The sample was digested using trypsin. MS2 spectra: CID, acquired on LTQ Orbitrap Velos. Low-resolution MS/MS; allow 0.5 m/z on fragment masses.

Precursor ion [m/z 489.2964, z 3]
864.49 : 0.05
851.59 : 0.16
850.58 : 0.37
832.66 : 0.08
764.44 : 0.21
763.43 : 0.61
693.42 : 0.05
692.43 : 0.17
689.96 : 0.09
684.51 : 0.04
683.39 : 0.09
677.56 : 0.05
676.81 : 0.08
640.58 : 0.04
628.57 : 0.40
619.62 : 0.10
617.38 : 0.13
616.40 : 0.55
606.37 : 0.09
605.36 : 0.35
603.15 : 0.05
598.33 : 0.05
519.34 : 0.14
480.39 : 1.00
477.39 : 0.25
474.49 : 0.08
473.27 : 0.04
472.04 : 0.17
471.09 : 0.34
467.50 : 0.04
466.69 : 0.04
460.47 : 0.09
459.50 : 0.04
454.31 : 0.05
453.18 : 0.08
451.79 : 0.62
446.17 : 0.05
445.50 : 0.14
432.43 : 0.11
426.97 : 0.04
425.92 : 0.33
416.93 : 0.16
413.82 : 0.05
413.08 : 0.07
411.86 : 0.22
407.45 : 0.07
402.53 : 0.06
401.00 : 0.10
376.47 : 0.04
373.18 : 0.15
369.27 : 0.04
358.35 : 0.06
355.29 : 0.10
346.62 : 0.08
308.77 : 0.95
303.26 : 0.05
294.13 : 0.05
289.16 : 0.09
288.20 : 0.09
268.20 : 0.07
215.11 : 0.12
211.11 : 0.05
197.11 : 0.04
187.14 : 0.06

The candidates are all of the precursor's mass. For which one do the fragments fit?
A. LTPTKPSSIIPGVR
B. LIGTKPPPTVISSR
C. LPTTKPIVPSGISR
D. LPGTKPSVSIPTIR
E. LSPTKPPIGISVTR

Choice C (LPTTKPIVPSGISR).

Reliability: secure
What each peak is: 308.77 -> y6++ | 451.79 -> y13+++ | 616.40 -> y6+ | 628.57 -> y12++ | 850.58 -> b8+ | 425.92 -> b8++ | 416.93 -> b8-H2O++ | 851.59 -> b8+ M+1 | 519.34 -> y5+ | 617.38 -> y6+ M+1 | 432.43 -> y4+ | 619.62 -> y12-H2O++ | 474.49 -> b9++ | 211.11 -> b2+ | 603.15 -> b12++ | 598.33 -> y6-H2O+ | 294.13 -> b3-H2O+ | 376.47 -> b7++